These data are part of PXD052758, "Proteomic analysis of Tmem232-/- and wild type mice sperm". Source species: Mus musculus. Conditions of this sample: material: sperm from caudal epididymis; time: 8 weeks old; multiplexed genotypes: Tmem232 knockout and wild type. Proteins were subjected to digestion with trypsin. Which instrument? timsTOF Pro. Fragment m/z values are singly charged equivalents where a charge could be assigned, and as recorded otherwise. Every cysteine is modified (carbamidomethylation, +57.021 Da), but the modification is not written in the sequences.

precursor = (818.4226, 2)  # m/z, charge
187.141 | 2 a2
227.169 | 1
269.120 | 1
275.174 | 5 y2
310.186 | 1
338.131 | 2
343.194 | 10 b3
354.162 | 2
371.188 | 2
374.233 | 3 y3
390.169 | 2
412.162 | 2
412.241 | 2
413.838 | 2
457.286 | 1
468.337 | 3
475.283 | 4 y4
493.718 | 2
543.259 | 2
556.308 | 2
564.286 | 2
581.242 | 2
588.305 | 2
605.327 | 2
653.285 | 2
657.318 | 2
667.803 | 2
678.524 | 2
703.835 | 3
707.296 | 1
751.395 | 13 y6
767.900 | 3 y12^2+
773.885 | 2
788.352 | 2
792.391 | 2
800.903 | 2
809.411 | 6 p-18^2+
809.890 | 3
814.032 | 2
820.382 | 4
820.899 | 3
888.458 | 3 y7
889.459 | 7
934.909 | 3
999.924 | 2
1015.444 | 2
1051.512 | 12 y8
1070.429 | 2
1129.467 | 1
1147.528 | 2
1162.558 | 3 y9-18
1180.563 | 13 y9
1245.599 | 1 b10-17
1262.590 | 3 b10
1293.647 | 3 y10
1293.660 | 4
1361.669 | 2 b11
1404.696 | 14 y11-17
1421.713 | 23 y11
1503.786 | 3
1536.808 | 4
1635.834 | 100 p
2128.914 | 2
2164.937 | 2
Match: TLQIEYHFETVQK
Match probability: 99%
Monoisotopic mass: 1634.8304 Da | Precursor error: +0.1 ppm | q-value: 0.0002 | Protein: Copine-1 (Cpne1, Q8C166) | Residues: 60-72 | Measured neutral mass: 1634.831 Da | Stretches of unproven order: F8-E9, Q12-K13